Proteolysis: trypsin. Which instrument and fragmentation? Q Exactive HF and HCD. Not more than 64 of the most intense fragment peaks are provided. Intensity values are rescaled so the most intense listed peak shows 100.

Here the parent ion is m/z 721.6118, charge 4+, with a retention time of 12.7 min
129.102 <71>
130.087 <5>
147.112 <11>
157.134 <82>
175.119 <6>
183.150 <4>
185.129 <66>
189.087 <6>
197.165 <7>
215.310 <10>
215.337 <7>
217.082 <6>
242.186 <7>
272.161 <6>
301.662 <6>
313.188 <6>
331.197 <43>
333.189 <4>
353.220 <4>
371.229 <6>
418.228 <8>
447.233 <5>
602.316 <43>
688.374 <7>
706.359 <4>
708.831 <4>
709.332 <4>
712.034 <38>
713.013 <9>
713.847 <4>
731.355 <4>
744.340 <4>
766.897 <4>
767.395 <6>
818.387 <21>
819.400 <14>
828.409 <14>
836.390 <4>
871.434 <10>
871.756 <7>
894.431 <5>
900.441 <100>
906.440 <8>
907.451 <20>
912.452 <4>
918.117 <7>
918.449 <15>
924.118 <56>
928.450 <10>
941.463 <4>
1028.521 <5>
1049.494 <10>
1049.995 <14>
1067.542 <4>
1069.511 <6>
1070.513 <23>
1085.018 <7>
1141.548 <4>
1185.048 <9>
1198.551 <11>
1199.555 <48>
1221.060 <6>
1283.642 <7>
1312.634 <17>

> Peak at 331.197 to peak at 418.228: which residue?
A residue mass of 87.032, that of serine (S), matches the observed gap of 87.031.

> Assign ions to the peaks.
900.44 [y26³⁺] | 157.13 [a2] | 129.10 [y1-H2O] | 185.13 [b2] | 924.12 [y27³⁺] | 331.20 [y3] | 602.32 [y6] | 712.03 [y21³⁺] | 818.39 [y8] | 828.41 [y16²⁺] | 819.40 [y16-H2O²⁺] | 147.11 [y1] | 871.43 [y25³⁺] | 928.45 [b18²⁺] | 418.23 [y4] | 1283.64 [y13] | 313.19 [y3-H2O] | 217.08 [internal SE] | 189.09 [internal SE-CO] | 272.16 [b3] | 301.66 [y6²⁺] | 1028.52 [y10] | 130.09 [y1-NH3] | 912.45 [y18²⁺] | 731.36 [y7] | 1141.55 [b22²⁺] | 1067.54 [y21²⁺]

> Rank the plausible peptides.
#1 IASESFDGPRPARSEPASPISEPSSPSK, 99%
Likely also present: KIEYSMQLNASR, 2+, precursor 720.37. Ions: 175.12 [y1] | 242.19 [b2] | 333.19 [y3] | 371.23 [b3] | 447.23 [y4] | 688.37 [y6] | 906.44 [y8] | 1069.51 [y9] | 1198.55 [y10]